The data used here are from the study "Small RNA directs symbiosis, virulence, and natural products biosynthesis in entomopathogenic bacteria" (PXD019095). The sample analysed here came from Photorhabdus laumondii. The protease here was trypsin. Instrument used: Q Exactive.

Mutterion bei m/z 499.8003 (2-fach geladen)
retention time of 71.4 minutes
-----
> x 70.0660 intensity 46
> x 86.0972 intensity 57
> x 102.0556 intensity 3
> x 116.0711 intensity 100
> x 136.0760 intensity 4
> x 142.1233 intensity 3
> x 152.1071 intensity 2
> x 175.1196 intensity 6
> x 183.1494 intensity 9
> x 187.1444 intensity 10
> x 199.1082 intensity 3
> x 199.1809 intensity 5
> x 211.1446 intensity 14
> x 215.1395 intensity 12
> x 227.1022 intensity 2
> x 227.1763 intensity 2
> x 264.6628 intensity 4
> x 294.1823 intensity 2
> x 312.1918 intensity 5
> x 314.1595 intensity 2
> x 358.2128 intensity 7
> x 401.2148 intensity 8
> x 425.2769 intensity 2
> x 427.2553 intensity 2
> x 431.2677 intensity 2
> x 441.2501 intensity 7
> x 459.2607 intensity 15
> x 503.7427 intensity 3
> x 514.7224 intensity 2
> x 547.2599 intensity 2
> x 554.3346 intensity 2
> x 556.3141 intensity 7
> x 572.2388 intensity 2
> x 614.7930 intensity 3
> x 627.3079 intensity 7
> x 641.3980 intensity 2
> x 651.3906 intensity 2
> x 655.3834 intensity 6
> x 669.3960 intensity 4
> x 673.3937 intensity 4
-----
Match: LTPLFTPIP
Confidence: 99%
Could also be: -
Modified residues: none
Monoisotopic mass: 997.5848 Da
Share of listed intensity explained: 79%
Bond coverage: 6 of 8
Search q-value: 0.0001
Organism: Photorhabdus laumondii
Measured neutral mass: 997.586 Da
Matched peaks:
immonium P	70.0660
immonium L/I	86.0972
y1	116.0711
a2	187.1444
internal-TP	199.1082
y2-H2O	211.1446
b2	215.1395
b3-H2O	294.1823
b3	312.1918
internal-PLF	358.2128
b4	425.2769
y4	427.2553
internal-TPLF	459.2607
b5-H2O	554.3346
y5-H2O	556.3141
b6-H2O	655.3834
y6-H2O	669.3960
b6	673.3937